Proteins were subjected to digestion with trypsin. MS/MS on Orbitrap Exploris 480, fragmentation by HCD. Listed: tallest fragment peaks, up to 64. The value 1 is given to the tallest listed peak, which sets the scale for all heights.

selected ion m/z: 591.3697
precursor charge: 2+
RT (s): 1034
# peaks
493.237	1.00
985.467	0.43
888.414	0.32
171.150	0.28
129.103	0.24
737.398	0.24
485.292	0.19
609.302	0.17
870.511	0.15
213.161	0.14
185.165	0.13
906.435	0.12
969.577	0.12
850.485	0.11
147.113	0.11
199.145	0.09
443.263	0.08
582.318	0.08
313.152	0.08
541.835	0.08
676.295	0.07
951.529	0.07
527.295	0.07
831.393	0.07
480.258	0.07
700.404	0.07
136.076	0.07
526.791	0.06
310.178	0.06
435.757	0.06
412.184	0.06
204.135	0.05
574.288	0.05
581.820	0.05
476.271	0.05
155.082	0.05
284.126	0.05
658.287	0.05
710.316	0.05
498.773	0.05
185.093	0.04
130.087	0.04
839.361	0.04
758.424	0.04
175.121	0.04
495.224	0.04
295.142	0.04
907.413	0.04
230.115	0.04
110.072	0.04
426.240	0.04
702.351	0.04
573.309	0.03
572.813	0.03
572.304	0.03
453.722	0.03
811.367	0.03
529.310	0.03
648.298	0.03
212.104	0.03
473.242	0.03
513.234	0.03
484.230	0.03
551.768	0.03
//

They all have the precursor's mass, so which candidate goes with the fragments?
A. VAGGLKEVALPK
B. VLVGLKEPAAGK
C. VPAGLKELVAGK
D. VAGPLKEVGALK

Answer: B (VLVGLKEPAAGK). Number of matched b and y ions: 2 for A, 11 for B, 3 for C and 2 for D.

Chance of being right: 99%
What each peak is: y1-H2O 129.103; y1-NH3 130.087; y1 147.113; a2 185.165; y2 204.135; b2 213.161; y5-NH3 426.240; y9^2 435.757; y5 443.263; y10^2 485.292; y11^2 541.835; y6 572.304; y7 700.404; y9 870.511; y10 969.577
Further peaks fit a co-eluting peptide: VVPGEQTYYK, charge 2, m/z 592.31; its peaks: b2 199.145; y2 310.178; y3 473.242; y4 574.288; y5 702.351; y6 831.393; y7 888.414; y8 985.467